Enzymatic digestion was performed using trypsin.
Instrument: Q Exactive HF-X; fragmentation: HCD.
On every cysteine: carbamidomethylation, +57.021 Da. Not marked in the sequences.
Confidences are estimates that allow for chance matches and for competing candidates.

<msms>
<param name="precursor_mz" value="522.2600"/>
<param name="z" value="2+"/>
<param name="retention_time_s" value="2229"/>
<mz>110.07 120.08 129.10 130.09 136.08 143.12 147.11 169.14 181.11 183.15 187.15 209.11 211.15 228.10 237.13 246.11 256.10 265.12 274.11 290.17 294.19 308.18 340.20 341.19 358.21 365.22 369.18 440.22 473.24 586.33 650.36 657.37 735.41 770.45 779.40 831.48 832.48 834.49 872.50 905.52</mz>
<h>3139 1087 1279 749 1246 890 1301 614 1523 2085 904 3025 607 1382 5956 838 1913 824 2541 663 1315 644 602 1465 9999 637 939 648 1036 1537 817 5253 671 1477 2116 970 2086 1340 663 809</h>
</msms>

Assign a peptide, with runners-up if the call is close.
TYEEVQFK (prob. 90%)

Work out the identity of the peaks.
120.08  Imm-F
129.10  y_1-18
130.09  y_1-17
136.08  Imm-Y
147.11  y_1
237.13  a_2
265.12  b_2
294.19  y_2
650.36  y_5
779.40  y_6
Likely co-fragmented peptide: HAVAGIEAFK, charge 2, m/z 521.80; its peaks: b_2 209.11, b_3 308.18, y_3 365.22, y_7 735.41, y_8 834.49, y_9 905.52